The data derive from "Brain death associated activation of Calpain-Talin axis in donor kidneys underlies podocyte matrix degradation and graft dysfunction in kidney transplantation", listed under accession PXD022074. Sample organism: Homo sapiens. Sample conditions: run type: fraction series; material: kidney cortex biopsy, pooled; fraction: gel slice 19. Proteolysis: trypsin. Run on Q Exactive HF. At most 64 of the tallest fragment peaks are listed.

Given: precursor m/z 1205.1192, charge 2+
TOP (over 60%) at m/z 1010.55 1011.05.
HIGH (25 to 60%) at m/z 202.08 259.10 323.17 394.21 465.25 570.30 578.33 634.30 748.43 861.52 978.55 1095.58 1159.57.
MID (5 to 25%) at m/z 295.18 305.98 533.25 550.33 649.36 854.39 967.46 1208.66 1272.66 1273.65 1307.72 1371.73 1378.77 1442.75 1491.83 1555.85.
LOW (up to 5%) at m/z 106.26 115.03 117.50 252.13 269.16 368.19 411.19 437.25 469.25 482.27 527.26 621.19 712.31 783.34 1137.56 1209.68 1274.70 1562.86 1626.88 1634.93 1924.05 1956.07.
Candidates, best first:
* NSGMPPGAAAIAVLPVTLDTPM(+15.99)NR | secure
Modifications: oxidation on M22
Elemental formula: C103H173N29O33S2
Precursor error: +1.9 ppm
Explained intensity: 76%
Backbone bonds with an ion: 12 of 23
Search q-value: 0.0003
Peak labels: 202.08 b2, 252.13 PPG internal, 259.10 b3, 323.17 PPGA internal, 368.19 PGAAA internal, 394.21 PPGAA internal, 465.25 PPGAAA internal, 469.25 y4-CH4SO, 533.25 y4, 570.30 y5-CH4SO, 634.30 y5, 712.31 b8, 783.34 b9, 854.39 b10, 967.46 b11, 978.55 y20-CH4SO(2+), 1010.55 y20(2+), 1011.05 y20(2+) M+1, 1095.58 y22-H2O(2+), 1137.56 b13, 1159.57 y10, 1208.66 y11-CH4SO, 1272.66 y11, 1307.72 y12-CH4SO, 1371.73 y12, 1378.77 y13-CH4SO, 1442.75 y13, 1555.85 y14, 1626.88 y15